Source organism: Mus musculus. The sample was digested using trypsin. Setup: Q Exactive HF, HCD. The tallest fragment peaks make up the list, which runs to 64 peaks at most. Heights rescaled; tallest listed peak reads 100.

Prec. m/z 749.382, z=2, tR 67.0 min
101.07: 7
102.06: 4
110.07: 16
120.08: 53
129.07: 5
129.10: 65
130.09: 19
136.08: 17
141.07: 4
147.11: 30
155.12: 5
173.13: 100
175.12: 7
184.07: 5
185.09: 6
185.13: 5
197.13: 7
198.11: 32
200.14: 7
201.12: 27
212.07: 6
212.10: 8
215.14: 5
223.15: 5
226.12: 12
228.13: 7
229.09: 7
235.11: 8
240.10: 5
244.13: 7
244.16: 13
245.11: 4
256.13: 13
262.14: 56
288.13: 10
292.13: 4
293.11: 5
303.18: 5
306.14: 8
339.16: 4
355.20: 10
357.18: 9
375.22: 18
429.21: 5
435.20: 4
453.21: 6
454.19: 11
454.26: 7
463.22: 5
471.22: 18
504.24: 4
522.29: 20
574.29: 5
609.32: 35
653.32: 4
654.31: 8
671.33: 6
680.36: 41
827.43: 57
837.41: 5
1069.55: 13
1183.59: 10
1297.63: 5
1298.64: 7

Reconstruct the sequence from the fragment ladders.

The precursor is at m/z 749.382, its charge is 2+, and its neutral mass is 1496.749 Da.

y ladder, starting at 19.018 for water plus a proton, read from the C-terminus:
y1 147.11: +128.09 = K
y2 262.14: +115.03 = D
y3 375.22: +113.08 = L/I
y4 522.29: +147.07 = F
y5 609.32: +87.03 = S
y6 680.36: +71.04 = A
y7 827.43: +147.07 = F
y? 1069.55: +242.12 = possibly E + L/I, or K + N, or N + Q
y? 1183.59: +114.04 = N
y? 1297.63: +114.04 = N
Beyond the last y ion, up to the whole peptide (MH+): 200.13 = possibly L/I + S, or T + V

b ladder, starting at 1.007 for a proton, read from the N-terminus:
b2 201.12: +200.11 = possibly L/I + S, or T + V
b4 429.21: +228.09 = possibly M + P, or N + N
b? 671.33: +242.12 = possibly E + L/I, or K + N, or N + Q

Partial sequence: [gap 200.11]NN[gap 242.12]FASFLDK. L is written for L/I.

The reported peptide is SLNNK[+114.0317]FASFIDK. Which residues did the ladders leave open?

200.11 = SL (calculated 200.116)
242.12 = K[+114.0317] (calculated 242.127)
The whole peptide comes to 1496.751 Da, against 1496.749 measured.

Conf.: 0.90
Fragment assignments:
120.08: imm F
129.10: y1-18
130.09: y1-17
147.11: y1
173.13: a2
200.14: int. LN-28
201.12: b2
228.13: int. LN
229.09: int. NN
235.11: int. SF
244.13: y2-18
245.11: y2-17
262.14: y2
288.13: int. FAS-18
306.14: int. FAS
357.18: int. NK[+114.0317]
375.22: y3
429.21: b4
453.21: int. FASF
463.22: int. SFID
471.22: int. NNK[+114.0317]
504.24: int. NK[+114.0317]F
522.29: y4
609.32: y5
653.32: b5-18
654.31: b5-17
671.33: b5
680.36: y6
827.43: y7
1069.55: y8
1183.59: y9
1297.63: y10
1298.64: y10 13C